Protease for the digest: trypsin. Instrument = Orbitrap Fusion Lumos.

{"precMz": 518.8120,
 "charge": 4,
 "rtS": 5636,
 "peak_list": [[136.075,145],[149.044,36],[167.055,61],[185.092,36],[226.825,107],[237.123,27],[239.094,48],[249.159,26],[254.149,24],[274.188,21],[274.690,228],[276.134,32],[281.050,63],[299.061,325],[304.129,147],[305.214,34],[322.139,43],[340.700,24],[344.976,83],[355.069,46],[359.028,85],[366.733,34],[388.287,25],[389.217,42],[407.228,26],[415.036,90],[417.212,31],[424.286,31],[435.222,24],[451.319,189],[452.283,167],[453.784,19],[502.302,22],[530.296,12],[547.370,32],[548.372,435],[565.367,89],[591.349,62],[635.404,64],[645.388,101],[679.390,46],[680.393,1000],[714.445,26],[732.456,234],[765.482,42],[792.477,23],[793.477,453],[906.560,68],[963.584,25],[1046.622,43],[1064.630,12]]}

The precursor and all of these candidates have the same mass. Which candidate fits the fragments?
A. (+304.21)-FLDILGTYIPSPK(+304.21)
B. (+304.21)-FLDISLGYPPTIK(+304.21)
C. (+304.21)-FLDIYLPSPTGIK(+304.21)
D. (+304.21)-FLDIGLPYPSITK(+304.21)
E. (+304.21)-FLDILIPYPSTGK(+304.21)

Option A. b and y ion matches: 13 for A, 5 for B, 8 for C, 6 for D and 6 for E.

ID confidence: very high, 99%
Fragment assignments:
| m/z | ion |
|---|---|
| 136.075 | immonium Y |
| 185.092 | PS internal |
| 274.690 | y2(2+) |
| 304.129 | GTY-H2O internal |
| 305.214 | intact tag |
| 322.139 | GTY internal |
| 366.733 | y4(2+) |
| 424.286 | a1 |
| 435.222 | LGTY internal |
| 451.319 | y1 |
| 452.283 | b1 |
| 548.372 | y2 |
| 565.367 | b2 |
| 635.404 | y3 |
| 680.393 | b3 |
| 714.445 | y4-H2O |
| 732.456 | y4 |
| 765.482 | a4 |
| 793.477 | b4 |
| 906.560 | b5 |
| 963.584 | b6 |
| 1046.622 | b7-H2O |
| 1064.630 | b7 |